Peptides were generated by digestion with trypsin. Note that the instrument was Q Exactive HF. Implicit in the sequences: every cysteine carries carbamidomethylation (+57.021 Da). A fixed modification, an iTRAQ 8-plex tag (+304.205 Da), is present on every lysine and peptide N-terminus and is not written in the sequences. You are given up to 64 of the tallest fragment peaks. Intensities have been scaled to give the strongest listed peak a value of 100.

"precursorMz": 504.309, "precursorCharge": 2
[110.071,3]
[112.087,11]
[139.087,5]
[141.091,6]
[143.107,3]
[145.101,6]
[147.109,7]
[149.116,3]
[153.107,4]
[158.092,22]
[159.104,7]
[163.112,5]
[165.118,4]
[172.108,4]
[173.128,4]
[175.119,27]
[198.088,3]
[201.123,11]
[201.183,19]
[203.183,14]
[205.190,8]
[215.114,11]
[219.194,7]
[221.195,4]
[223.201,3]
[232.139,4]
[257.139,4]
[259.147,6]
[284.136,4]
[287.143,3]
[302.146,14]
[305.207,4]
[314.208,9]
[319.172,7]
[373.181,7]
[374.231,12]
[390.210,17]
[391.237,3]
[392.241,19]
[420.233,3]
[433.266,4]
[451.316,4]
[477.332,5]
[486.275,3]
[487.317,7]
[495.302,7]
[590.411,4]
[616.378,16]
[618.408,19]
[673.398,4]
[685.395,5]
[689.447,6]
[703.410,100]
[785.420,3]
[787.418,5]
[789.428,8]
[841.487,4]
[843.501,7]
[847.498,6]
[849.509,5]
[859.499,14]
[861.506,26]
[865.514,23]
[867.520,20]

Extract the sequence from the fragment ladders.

The precursor appears at m/z 504.309 with charge 2+; its neutral mass is 1006.603 Da.

y series (read from the C-terminus; start 19.018, water plus a proton):
y1 175.119: +156.101 = R
y2 232.139: +57.020 = G
y3 319.172: +87.033 = S
y4 390.210: +71.038 = A
y6 616.378: +226.168 = a gap consistent with L/I + L/I
Spacing between the final y ion and MH+: 391.23 = S with the terminal +304.21

b-ion ladder, read starting at the N-terminus, from a single proton (1.007):
b1 392.241: +391.234 = S with the terminal +304.21
b3 618.408: +226.167 = a gap consistent with L/I + L/I
b4 689.447: +71.039 = A
Interval from the last b ion to the full peptide (MH+ less H2O): 300.15 = an unassigned stretch

Together the steps give S{226.167}ASGR, with each open stretch written as its mass.

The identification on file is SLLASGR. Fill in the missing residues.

LL weighs 226.168, for the gap of 226.167.
Whole peptide: calculated 1006.608 Da, measured 1006.603.

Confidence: 95%
Assigned peaks: 112.087 -> immonium R-NH3, 158.092 -> y1-NH3, 175.119 -> y1, 215.114 -> y2-NH3, 232.139 -> y2, 302.146 -> y3-NH3, 319.172 -> y3, 373.181 -> y4-NH3, 390.210 -> y4, 392.241 -> b1, 477.332 -> a2, 487.317 -> b2-H2O, 495.302 -> precursor-H2O++, 590.411 -> a3, 616.378 -> y6, 618.408 -> b3, 689.447 -> b4